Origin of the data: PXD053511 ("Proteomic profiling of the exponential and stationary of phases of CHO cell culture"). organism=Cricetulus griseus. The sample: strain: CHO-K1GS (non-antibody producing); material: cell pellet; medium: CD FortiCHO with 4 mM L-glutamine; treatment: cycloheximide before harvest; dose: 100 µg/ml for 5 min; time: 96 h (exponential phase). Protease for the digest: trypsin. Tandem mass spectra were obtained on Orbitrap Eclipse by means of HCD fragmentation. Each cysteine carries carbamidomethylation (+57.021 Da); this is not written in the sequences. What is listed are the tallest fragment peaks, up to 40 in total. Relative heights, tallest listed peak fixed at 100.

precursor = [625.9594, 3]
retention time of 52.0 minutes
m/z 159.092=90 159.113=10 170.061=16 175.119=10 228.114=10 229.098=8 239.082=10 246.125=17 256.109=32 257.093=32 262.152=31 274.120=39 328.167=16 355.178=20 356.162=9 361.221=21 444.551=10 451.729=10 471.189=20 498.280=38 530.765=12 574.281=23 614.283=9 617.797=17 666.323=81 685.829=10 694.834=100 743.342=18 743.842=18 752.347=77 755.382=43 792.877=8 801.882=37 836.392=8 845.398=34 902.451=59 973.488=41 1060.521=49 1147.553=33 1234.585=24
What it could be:
  WSVDGPSSSAFQEHVSR - high
Mods: none | Monoisotopic mass: 1874.8547 Da | Bonds covered: 15 of 16 | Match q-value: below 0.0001 | Source protein: Terpene cyclase/mutase family member (Lss, G3H8Y0) | Taxon: Cricetulus griseus
Peak assignments: 159.092 = immonium W, 175.119 = y1, 246.125 = a2, 256.109 = b2-H2O, 262.152 = y2, 274.120 = b2, 355.178 = b3-H2O, 361.221 = y3, 451.729 = y7++, 498.280 = y4, 530.765 = y9++, 574.281 = y10++, 617.797 = y11++, 666.323 = y12++, 685.829 = y13-H2O++, 694.834 = y13++, 743.342 = y14-H2O++, 743.842 = y14-H2O++ isotope, 752.347 = y14++, 755.382 = y6, 792.877 = y15-H2O++, 801.882 = y15++, 836.392 = y16-H2O++, 845.398 = y16++, 902.451 = y7, 973.488 = y8, 1060.521 = y9, 1147.553 = y10, 1234.585 = y11